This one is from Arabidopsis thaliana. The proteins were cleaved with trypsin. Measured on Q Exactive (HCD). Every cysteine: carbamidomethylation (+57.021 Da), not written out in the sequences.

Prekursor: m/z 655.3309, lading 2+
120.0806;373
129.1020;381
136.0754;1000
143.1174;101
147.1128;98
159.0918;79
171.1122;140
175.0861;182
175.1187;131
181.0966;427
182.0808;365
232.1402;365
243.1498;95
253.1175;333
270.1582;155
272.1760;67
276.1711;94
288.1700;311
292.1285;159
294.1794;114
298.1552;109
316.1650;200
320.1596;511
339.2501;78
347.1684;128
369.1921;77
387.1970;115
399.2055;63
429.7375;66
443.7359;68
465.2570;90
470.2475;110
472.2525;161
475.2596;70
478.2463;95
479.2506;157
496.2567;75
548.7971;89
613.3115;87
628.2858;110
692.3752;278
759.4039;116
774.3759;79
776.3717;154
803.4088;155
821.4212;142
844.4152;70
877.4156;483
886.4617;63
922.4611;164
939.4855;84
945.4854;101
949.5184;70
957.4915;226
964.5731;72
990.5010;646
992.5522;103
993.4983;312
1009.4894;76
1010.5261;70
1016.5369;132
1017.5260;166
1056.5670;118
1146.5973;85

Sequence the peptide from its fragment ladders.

Precursor m/z 655.3309, charge 2+, neutral mass 1308.647 Da.

y fragments, read from the C-terminus, starting with one water and one proton (19.018):
y1 175.1187: +156.1009 = R
y ion 613.3115: +438.1928 = a gap (residues unknown)
y ion 776.3717: +163.0602 = Y
y ion 877.4156: +101.0439 = T
y ion 990.5010: +113.0854 = L/I
y ion 1146.5973: +156.0963 = tentatively R, or G + V, order unknown
What is left from the last y ion to MH+: 163.06 = Y

Combined: Y(156.0963 Da)LTY(438.1928 Da)R. These steps give only the mass of each gap. Read L as L or I.

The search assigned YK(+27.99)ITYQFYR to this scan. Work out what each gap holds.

156.0963 = K(+27.99) (calculated 156.090)
438.1928 = QFY (calculated 438.190)
Its calculated mass is 1308.650 Da, and the precursor gives 1308.647.

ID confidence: highly likely
Fragment annotation: immonium F 120.0806 | immonium Y 136.0754 | y1 175.1187 | b2 320.1596 | y4 613.3115 | y5 776.3717 | y6 877.4156 | y7 990.5010 | y8 1146.5973